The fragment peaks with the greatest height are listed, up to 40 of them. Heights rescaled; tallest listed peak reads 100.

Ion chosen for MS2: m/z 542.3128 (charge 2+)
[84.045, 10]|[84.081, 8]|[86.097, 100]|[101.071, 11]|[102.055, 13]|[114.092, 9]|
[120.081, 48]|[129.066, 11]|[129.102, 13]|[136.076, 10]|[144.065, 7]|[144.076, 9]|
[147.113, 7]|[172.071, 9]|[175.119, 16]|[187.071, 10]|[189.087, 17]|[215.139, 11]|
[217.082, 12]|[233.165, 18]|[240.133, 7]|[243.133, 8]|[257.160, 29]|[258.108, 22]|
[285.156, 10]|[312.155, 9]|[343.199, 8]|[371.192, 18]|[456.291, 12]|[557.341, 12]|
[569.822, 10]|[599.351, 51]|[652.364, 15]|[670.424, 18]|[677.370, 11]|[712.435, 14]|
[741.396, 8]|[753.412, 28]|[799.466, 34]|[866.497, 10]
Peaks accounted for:
- 175.119: y1 +R
- 456.291: y4 +PAL
- 557.341: y5 +T
- 670.424: y6 +I
- 799.466: y7 +E
- 172.071: b1 +(cam)-N
- 285.156: b2 +L
- 144.076: a1
- 257.160: a2
- 84.045: imm E-H2O
- 86.097: imm L/I
- 102.055: imm E
Peptide call: (cam)-NLEITPALR
Conf.: 0.90
Next best: none
Modifications: carbamidomethylation on the N-terminus | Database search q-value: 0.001 | Measured neutral mass: 1082.611 Da

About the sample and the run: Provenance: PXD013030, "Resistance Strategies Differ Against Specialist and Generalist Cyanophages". The enzyme used for digestion was trypsin. Acquired on Q Exactive with HCD.